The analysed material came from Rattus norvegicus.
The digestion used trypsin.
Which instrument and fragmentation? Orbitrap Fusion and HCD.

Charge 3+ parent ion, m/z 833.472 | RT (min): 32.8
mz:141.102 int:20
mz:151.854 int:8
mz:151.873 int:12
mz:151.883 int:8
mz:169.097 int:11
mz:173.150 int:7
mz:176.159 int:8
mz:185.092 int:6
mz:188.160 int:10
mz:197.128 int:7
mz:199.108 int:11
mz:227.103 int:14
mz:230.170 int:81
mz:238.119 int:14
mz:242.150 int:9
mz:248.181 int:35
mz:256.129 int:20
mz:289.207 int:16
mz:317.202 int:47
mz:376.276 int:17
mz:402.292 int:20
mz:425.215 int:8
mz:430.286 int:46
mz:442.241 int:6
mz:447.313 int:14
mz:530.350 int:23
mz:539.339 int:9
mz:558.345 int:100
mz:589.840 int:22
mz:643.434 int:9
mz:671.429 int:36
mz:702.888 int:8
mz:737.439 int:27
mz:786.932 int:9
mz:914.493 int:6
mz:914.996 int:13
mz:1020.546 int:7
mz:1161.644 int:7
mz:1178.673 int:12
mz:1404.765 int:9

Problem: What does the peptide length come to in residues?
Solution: 19 residues.

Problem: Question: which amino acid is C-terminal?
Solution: K = lysine.

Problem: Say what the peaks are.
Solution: 376.276: y1 +K(tmt), 539.339: y2 +Y, 737.439: y4 +PT, 1178.673: y8, 589.840: y8 2+, 1404.765: y10 +PE, 702.888: y10 2+, 786.932: y12 2+ +PA, 914.493: y15 2+ +PAS, 317.202: b1 +(tmt)-S, 430.286: b2 +L, 558.345: b3 +Q, 671.429: b4 +L, 1161.644: y8-NH3, 289.207: a1, 402.292: a2, 530.350: a3, 643.434: a4, 141.102: int PA-CO, 169.097: int PA, 185.092: int SP, 199.108: int PT, 227.103: int PE, 238.119: int PAS-H2O, 242.150: int LQ, 256.129: int PAS, 442.241: int PSTR, 230.170: cleaved tag

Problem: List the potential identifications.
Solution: (tmt)-SLQLPASPAPEPSTRPTYK(tmt) (prob. 99%)

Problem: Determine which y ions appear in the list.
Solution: y1, y2, y4, y8, y10, y12 and y15.